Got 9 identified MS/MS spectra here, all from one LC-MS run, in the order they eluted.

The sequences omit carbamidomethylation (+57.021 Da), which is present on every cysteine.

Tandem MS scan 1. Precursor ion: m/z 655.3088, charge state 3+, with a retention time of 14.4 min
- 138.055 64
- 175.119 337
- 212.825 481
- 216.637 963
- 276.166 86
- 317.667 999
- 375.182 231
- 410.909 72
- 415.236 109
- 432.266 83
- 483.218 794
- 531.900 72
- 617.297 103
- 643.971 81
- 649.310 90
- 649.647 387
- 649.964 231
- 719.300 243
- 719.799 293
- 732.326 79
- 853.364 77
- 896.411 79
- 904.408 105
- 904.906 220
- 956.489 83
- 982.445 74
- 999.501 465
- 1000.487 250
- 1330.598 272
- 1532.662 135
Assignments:
mz,ion
175.119,y(1)
216.637,y(3) 2+
317.667,y(5) 2+
375.182,y(6) 2+
415.236,y(3)-NH3
432.266,y(3)
483.218,y(8) 2+
531.900,y(13) 3+
617.297,y(5)-NH3
649.310,precursor-H2O 3+
719.300,y(12) 2+
719.799,y(12) 2+ M+1
732.326,y(6)-NH3
853.364,y(14)-NH3 2+
999.501,b(8)
1330.598,b(11)
1532.662,b(13)
Interpretation: LKERPMEDSEDSDTRR (90%)
Modified residues: none; Formula: C77H130N26O32S; Monoisotopic mass: 1962.9065 Da

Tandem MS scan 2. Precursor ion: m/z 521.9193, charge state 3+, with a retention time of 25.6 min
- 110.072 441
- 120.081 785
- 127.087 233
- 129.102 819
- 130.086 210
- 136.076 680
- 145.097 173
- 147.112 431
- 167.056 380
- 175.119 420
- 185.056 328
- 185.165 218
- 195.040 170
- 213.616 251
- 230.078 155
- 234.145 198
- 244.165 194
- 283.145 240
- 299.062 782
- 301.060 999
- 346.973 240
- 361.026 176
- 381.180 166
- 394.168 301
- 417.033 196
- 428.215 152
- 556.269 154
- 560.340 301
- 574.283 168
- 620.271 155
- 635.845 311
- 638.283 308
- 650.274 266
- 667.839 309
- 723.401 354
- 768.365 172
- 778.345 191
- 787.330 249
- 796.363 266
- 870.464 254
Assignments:
mz,ion
129.102,y(1)-H2O
130.086,y(1)-NH3
147.112,y(1)
230.078,b(2)
234.145,y(2)
381.180,y(3)
574.283,y(5)-CH4SO
620.271,y(5)-H2O
635.845,y(12)-CH4SO 2+
638.283,y(5)
667.839,y(12) 2+
796.363,b(8)-NH3
Interpretation: DNGVRPSSLEQM[Oxidation]SK (90%)
Modified residues: oxidation on M12; Formula: C62H106N20O25S; Monoisotopic mass: 1562.7359 Da

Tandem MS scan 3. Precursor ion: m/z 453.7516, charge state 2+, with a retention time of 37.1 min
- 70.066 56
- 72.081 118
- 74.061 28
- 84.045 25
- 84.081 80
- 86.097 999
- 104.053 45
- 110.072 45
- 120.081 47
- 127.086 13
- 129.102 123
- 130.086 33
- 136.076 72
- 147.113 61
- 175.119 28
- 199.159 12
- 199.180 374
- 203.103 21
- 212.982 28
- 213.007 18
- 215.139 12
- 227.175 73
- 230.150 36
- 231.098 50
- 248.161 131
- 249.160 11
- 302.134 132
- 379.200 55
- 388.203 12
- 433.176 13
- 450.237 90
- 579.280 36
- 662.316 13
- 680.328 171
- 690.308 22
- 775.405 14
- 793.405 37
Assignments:
mz,ion
74.061,immonium T
84.045,immonium E-H2O
84.081,immonium K-NH3
86.097,immonium L/I
104.053,immonium M
129.102,y(1)-H2O
130.086,y(1)-NH3
147.113,y(1)
199.180,a(2)
203.103,TE-CO internal
215.139,LT internal
227.175,b(2)
230.150,y(2)-H2O
231.098,TE internal
248.161,y(2)
302.134,TEA internal
379.200,y(3)
388.203,y(7)-H2O 2+
433.176,TEAM internal
450.237,y(4)
579.280,y(5)
662.316,y(6)-H2O
680.328,y(6)
775.405,y(7)-H2O
793.405,y(7)
Interpretation: LLTEAMTK (99%)
Modified residues: none; Formula: C39H71N9O13S; Monoisotopic mass: 905.4892 Da

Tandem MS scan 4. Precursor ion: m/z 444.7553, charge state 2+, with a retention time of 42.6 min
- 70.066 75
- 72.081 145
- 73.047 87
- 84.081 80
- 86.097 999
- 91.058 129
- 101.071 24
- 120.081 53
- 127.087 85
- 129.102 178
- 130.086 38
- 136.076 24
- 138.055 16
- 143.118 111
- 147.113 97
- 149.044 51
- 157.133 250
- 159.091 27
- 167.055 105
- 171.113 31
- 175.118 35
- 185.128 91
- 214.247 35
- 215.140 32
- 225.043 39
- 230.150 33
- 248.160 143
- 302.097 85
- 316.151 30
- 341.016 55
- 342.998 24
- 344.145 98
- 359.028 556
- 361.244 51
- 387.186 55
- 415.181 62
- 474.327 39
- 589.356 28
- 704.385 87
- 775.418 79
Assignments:
mz,ion
84.081,immonium K-NH3
86.097,immonium L/I
129.102,y(1)-H2O
130.086,y(1)-NH3
147.113,y(1)
157.133,a(2)
185.128,b(2)
215.140,IT internal
230.150,y(2)-H2O
248.160,y(2)
302.097,ADD internal
344.145,DDL internal
361.244,y(3)
387.186,a(4)
415.181,b(4)
474.327,y(4)
589.356,y(5)
704.385,y(6)
775.418,y(7)
Interpretation: LADDLITK (99%)
Modified residues: none; Formula: C39H69N9O14; Monoisotopic mass: 887.4964 Da

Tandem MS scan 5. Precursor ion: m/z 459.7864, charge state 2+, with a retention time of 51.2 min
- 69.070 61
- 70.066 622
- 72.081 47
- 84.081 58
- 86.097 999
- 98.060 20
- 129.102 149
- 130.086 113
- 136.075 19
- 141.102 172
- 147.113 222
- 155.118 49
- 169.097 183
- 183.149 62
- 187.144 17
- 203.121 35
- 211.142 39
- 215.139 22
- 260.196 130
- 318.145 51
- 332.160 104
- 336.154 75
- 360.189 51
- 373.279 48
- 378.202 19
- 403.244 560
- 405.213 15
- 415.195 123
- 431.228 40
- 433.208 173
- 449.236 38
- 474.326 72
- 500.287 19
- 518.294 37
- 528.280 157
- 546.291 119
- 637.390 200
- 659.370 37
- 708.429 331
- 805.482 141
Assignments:
mz,ion
70.066,immonium P
84.081,immonium K-NH3
86.097,immonium L/I
129.102,y(1)-H2O
130.086,y(1)-NH3
136.075,immonium Y
141.102,PA-CO internal
147.113,y(1)
169.097,PA internal
183.149,a(2)
187.144,TI-CO internal
211.142,b(2)
215.139,TI internal
260.196,y(2)
318.145,AYT-H2O internal
332.160,PAY internal
336.154,AYT internal
360.189,YTI-H2O internal
373.279,y(3)
378.202,YTI internal
403.244,y(7) 2+
433.208,PAYT internal
449.236,AYTI internal
474.326,y(4)
518.294,a(5)
528.280,b(5)-H2O
546.291,b(5)
637.390,y(5)
659.370,b(6)
708.429,y(6)
805.482,y(7)
Interpretation: IPAYTIIK (99%)
Modified residues: none; Formula: C45H75N9O11; Monoisotopic mass: 917.5586 Da

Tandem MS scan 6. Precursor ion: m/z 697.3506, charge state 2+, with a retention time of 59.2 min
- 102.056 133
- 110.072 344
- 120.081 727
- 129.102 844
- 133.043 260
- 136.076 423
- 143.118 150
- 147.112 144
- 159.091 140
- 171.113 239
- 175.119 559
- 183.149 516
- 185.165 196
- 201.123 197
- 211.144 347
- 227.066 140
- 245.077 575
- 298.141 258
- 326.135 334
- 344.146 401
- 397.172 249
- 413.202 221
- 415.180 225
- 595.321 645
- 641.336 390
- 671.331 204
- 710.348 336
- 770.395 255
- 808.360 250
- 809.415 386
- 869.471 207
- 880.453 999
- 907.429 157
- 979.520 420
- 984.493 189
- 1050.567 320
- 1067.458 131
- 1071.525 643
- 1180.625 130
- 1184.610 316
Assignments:
mz,ion
102.056,a(1)
136.076,immonium Y
143.118,VA-CO internal
171.113,VA internal
175.119,y(1)
201.123,SL internal
227.066,b(2)-H2O
245.077,b(2)
326.135,b(3)-H2O
344.146,b(3)
397.172,b(4)-H2O
415.180,b(4)
595.321,y(5)
710.348,y(6)
809.415,y(7)
880.453,y(8)
979.520,y(9)
1050.567,y(10)
Interpretation: EDVAVAVDGSLYR (99%)
Modified residues: none; Formula: C60H96N16O22; Monoisotopic mass: 1392.6885 Da

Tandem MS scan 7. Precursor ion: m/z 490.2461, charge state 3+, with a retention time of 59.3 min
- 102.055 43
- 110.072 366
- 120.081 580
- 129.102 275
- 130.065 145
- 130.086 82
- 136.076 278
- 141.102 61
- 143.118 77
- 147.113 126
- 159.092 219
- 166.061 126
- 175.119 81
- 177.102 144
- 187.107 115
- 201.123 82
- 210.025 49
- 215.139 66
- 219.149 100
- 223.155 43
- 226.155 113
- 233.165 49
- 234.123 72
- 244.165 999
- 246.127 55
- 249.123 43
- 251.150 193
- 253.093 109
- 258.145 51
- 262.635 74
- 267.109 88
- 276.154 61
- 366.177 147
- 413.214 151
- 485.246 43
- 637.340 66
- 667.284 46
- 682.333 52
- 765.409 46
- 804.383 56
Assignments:
mz,ion
102.055,immonium E
110.072,immonium H
129.102,y(1)-H2O
130.086,y(1)-NH3
136.076,immonium Y
147.113,y(1)
159.092,immonium W
223.155,a(2)
251.150,b(2)
258.145,y(2)-H2O
276.154,y(2)
366.177,b(3)
413.214,y(3)
804.383,y(6)
Interpretation: IHDLWDYIHEK (99%)
Modified residues: none; Formula: C69H97N17O19; Monoisotopic mass: 1467.7147 Da

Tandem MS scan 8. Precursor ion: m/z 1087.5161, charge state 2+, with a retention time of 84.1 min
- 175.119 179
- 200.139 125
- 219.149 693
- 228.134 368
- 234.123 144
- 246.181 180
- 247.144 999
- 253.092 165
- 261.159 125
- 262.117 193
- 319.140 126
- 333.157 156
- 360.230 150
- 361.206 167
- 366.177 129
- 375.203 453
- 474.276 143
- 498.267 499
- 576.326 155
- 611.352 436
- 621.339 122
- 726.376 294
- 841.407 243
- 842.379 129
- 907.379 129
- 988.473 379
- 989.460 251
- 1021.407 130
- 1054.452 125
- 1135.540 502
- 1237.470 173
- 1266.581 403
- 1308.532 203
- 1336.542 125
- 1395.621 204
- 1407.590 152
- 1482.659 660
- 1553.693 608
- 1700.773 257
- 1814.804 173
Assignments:
mz,ion
200.139,LN-CO internal
219.149,a(2)
228.134,LN internal
234.123,NF-CO internal
246.181,y(2)
247.144,b(2)
253.092,HD internal
261.159,FL internal
262.117,NF internal
333.157,NFA internal
360.230,b(3)
361.206,y(3)
366.177,DLH internal
375.203,FLN internal
474.276,b(4)
498.267,y(4)
611.352,y(5)
621.339,b(5)
726.376,y(6)
841.407,y(7)
842.379,y(14)-NH3 2+
988.473,y(8)
1135.540,y(9)
1266.581,y(10)
1395.621,y(11)
1482.659,y(12)
1553.693,y(13)
1700.773,y(14)
1814.804,y(15)
Interpretation: VFLNFASEMFFDDLHDVK (99%)
Modified residues: none; Formula: C102H144N22O29S; Monoisotopic mass: 2173.0190 Da

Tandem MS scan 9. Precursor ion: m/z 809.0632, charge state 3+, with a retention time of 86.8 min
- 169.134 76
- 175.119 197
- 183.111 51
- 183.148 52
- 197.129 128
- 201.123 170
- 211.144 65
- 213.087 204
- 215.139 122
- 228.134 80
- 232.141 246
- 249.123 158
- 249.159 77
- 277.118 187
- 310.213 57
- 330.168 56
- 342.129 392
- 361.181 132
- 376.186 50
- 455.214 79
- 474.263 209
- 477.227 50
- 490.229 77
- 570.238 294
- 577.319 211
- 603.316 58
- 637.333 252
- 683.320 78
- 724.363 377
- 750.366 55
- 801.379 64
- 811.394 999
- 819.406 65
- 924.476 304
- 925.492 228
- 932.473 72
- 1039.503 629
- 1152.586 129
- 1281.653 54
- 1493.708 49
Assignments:
mz,ion
175.119,y(1)
183.111,IS-H2O internal
183.148,LP-CO internal
201.123,IS internal
211.144,LP internal
213.087,PD internal
228.134,NI internal
232.141,y(2)
249.123,a(2)
277.118,b(2)
330.168,ISE internal
342.129,PDE internal
361.181,y(3)
376.186,b(3)
455.214,ELPD internal
474.263,y(4)
490.229,b(4)
570.238,PDEID internal
603.316,b(5)
637.333,y(5)
683.320,PDEIDI internal
724.363,y(6)
801.379,b(7)-H2O
811.394,y(7)
924.476,y(8)
932.473,b(8)
1039.503,y(9)
1152.586,y(10)
1493.708,y(13)
Interpretation: FEVNISELPDEIDISSYIEGR (99%)
Modified residues: none; Formula: C107H165N25O39; Monoisotopic mass: 2424.1697 Da

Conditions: The analysed material came from Dreissena polymorpha. Digestion protease: trypsin. Run on Q Exactive.